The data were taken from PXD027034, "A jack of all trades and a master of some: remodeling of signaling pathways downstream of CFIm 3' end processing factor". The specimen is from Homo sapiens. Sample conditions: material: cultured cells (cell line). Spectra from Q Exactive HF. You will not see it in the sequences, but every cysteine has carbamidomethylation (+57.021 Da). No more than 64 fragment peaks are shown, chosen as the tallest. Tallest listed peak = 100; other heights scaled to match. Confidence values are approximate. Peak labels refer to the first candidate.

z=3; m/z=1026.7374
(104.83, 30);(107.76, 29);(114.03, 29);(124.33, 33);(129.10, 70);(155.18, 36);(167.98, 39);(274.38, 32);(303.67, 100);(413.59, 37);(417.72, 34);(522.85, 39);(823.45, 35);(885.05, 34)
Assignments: no ion series assigned
Peptide candidates: not identified